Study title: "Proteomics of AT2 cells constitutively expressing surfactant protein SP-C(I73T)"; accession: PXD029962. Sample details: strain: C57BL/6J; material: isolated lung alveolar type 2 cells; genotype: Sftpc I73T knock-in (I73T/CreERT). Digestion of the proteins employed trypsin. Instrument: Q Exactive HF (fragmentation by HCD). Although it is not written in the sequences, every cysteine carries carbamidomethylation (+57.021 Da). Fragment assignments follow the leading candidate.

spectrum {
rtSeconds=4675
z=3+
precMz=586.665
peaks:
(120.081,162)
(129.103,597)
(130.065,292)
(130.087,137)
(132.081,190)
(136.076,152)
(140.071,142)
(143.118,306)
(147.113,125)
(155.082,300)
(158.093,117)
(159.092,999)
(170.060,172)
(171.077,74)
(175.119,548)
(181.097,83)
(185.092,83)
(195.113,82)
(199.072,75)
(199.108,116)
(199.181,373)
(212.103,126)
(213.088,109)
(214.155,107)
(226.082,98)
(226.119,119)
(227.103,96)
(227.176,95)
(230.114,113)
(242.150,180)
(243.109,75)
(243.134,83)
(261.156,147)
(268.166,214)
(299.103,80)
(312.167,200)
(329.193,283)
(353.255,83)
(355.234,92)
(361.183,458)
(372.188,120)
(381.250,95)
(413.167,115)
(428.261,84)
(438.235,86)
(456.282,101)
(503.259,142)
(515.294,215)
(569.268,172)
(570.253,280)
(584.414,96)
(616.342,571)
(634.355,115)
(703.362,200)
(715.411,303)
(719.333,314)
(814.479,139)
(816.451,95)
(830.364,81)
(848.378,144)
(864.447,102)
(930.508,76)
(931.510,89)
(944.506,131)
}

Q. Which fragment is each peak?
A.
158.093: y1-NH3
175.119: y1
312.167: y3-NH3
329.193: y3
428.261: y4
515.294: y5
616.342: y6
703.362: b7
715.411: y7
814.479: y8
816.451: b8
944.506: b9

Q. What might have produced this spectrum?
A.
1. KTSSGLELQVVTSVPGR (firm, 99%)
Another precursor seems to contribute: IIQTPGLWESENQNK, charge 3, m/z 586.30; its peaks: y1 147.113, b2 227.176, y2 261.156, b3 355.234, b4 456.282, y4 503.259, y6 719.333, y7 848.378